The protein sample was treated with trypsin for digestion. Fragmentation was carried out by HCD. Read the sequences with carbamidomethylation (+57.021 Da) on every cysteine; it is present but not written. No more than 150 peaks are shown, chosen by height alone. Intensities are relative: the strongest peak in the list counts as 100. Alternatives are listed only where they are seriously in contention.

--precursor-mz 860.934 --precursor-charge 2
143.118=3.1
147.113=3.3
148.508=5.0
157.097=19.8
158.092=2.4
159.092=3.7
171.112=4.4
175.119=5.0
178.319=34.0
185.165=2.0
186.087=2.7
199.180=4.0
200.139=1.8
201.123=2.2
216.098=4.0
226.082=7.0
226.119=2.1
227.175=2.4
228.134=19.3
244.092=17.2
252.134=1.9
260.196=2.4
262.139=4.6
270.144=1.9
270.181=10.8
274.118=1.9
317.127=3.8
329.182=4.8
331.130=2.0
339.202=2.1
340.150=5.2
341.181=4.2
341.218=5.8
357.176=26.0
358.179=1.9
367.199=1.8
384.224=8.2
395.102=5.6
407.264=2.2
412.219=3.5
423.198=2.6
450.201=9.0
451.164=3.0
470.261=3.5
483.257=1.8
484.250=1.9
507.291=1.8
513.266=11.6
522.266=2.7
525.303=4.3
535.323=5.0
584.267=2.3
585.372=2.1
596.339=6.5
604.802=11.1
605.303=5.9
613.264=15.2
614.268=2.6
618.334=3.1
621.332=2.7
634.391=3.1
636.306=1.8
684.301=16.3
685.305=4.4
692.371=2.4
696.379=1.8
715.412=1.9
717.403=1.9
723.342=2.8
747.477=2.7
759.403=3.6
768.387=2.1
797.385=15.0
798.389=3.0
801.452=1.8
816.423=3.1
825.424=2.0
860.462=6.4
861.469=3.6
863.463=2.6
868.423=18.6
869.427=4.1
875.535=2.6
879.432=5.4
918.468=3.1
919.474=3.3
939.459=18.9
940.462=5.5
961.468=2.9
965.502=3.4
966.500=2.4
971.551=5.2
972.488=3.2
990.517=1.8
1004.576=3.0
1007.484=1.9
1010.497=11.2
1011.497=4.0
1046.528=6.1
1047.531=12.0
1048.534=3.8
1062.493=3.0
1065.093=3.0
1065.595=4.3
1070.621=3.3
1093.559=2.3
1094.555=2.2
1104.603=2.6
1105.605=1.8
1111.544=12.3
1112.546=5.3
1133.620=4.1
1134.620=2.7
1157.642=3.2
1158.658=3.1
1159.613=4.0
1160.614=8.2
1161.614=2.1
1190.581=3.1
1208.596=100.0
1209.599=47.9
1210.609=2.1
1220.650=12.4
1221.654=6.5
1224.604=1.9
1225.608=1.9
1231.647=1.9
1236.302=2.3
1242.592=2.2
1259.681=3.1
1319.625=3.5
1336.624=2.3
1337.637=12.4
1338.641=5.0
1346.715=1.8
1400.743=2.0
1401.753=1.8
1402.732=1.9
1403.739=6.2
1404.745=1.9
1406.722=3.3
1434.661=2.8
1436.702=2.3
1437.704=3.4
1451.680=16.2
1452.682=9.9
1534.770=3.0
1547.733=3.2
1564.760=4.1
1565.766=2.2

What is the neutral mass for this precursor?
1719.853 Da, where the mass equals 2 times (m/z − 1.00728).

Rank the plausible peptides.
(carb)-IINEPTAAALAYGMDK
Est. probability: 85%
Other candidates: none found

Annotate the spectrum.
147.113: y1
262.139: y2
450.201: y4
613.264: y5
684.301: y6
797.385: y7
868.423: y8
939.459: y9
1010.497: y10
1111.544: y11
1208.596: y12
604.802: y12²⁺
1337.637: y13
1451.680: y14
1564.760: y15
157.097: b1
270.181: b2
384.224: b3
513.266: b4
1190.581: y12-H2O
1319.625: y13-H2O
1434.661: y14-NH3
1547.733: y15-NH3
367.199: b3-NH3
200.139: internal IN-CO
216.098: internal NE-CO
226.082: internal NE-H2O
228.134: internal IN
244.092: internal NE
252.134: internal PTA-H2O
270.144: internal PTA
341.181: internal PTAA
357.176: internal INE
412.219: internal PTAAA
525.303: internal PTAAAL
358.179: internal INE M+1
605.303: y12²⁺ M+1
614.268: y5 M+1
685.305: y6 M+1
798.389: y7 M+1
869.427: y8 M+1
940.462: y9 M+1
1011.497: y10 M+1
1112.546: y11 M+1
1209.599: y12 M+1
1210.609: y12 M+2
1338.641: y13 M+1
1452.682: y14 M+1
1565.766: y15 M+1

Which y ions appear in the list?
y1, y2, y4, y5, y6, y7, y8, y9, y10, y11, y12, y13, y14 and y15.